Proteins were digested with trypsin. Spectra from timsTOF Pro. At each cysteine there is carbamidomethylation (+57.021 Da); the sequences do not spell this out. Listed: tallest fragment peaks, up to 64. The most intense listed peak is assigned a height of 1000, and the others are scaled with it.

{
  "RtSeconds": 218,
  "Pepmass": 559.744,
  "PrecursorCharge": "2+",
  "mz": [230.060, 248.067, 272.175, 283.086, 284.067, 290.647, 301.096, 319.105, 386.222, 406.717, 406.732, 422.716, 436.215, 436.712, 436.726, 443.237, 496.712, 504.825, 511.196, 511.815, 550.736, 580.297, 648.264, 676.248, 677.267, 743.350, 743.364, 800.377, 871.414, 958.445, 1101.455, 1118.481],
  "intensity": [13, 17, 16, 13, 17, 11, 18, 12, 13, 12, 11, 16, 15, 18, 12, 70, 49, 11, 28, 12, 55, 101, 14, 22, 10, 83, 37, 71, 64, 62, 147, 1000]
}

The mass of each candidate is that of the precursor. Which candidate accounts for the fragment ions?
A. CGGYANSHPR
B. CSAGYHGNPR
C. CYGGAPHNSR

Option B. Looking at matched b and y ions, we get 2 for A, 13 for B and 1 for C.

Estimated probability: 99%
Peak identities: 272.175: y2, 386.222: y3, 443.237: y4, 580.297: y5, 290.647: y5(2+), 743.364: y6, 800.377: y7, 871.414: y8, 436.215: y8(2+), 958.445: y9, 248.067: b2, 319.105: b3, 676.248: b6, 230.060: b2-18, 301.096: b3-18, 550.736: p-18(2+), 1118.481: p